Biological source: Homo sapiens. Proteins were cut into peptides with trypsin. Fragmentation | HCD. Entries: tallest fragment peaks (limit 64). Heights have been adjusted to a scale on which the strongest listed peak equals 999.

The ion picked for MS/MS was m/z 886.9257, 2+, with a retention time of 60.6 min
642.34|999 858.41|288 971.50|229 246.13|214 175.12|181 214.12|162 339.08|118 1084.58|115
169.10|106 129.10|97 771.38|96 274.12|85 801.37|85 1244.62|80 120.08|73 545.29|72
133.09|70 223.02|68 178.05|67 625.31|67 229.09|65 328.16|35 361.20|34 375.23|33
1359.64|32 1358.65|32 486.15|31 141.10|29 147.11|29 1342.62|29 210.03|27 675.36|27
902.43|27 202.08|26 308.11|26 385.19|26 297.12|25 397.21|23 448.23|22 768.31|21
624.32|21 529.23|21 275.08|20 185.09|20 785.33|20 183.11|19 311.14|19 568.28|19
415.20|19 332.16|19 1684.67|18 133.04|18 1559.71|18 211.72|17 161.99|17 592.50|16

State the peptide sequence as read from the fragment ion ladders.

The precursor sits at m/z 886.9257 with charge 2+, so the neutral mass is 1771.837 Da.

y ladder, read from the C-terminal end, beginning with water plus a proton (19.018):
y1 175.12: +156.10 = R
y2 361.20: +186.08 = W
y3 448.23: +87.03 = S
y4 545.29: +97.06 = P
y5 642.34: +97.05 = P
y6 771.38: +129.04 = E
y7 858.41: +87.03 = S
y8 971.50: +113.09 = L/I
y9 1084.58: +113.08 = L/I
y10 1244.62: +160.04 = C(+57.02)
y11 1358.65: +114.03 = N
y13 1559.71: +201.06 = a gap that could be N + S
Interval from the last y ion to the full peptide (MH+): 213.13 = a gap that could be G + R

b series read N-terminus first; origin at a proton (1.007):
b2 214.12: +213.11 = a gap that could be G + R, or N + V
b3 328.16: +114.04 = N
b4 415.20: +87.04 = S
b5 529.23: +114.03 = N

The steps fix (213.11 Da)NSNC[+57.0215]LLSEPPSWR, where a mass stands for residues that they leave open. I and L are not distinguished.

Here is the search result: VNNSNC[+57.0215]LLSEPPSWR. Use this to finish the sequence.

- VN: calculated 213.111, observed 213.11
Whole peptide: calculated 1771.831 Da, measured 1771.837.

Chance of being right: 99%
Ions assigned: y5 at 642.34, y7 at 858.41, y8 at 971.50, int C[+57.0215]L-CO at 246.13, y1 at 175.12, b2 at 214.12, y9 at 1084.58, y6 at 771.38, int C[+57.0215]L at 274.12, y10 at 1244.62, y4 at 545.29, y5-NH3 at 625.31, int NN at 229.09, b3 at 328.16, y2 at 361.20, y11 at 1358.65, int NS at 202.08, y3 at 448.23, y5-H2O at 624.32, b5 at 529.23, int NC[+57.0215] at 275.08, int PS at 185.09, b7-NH3 at 785.33, b3-NH3 at 311.14, b4 at 415.20, immonium C(cam) at 133.04, y13 at 1559.71